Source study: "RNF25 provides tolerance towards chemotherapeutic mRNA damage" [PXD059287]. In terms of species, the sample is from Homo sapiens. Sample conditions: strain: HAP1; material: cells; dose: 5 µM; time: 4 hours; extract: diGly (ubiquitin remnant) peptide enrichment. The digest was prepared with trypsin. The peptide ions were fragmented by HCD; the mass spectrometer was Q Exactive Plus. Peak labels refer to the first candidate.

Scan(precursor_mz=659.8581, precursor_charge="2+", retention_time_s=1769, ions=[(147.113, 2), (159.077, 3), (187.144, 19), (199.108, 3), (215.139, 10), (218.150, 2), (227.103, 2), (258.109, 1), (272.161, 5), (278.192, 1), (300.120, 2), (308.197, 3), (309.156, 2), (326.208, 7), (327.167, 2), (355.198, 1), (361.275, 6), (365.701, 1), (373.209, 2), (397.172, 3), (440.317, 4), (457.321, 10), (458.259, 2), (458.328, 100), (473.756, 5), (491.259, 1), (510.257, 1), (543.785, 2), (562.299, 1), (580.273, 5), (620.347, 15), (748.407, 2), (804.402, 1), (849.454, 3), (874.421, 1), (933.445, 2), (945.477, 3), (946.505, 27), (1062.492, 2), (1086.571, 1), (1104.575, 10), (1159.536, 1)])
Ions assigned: [(278.192, "y2 +PR[Label:13C(6)]"), (620.347, "y6"), (748.407, "y7 +Q"), (849.454, "y8 +T"), (946.505, "y9 +P"), (473.756, "y9^2"), (1104.575, "y11 +GT"), (215.139, "b2 +TL"), (272.161, "b3 +G"), (373.209, "b4 +T"), (365.701, "y7-18^2"), (1086.571, "y11-18"), (543.785, "y11-18^2"), (355.198, "b4-18"), (187.144, "a2"), (309.156, "internal PTQ-18"), (327.167, "internal PTQ")]
Proposed sequence: TLGTPTQPGSTPR[Label:13C(6)]
Confidence in the match: secure
Formula: C49[13C]6H93N17O20 | Calculated mass: 1317.6984 Da | Precursor mass error: +2.5 ppm | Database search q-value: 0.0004 | Neutral mass: 1317.702 Da | Stretches of unproven order: T1-L2, P8-T11, P12-R13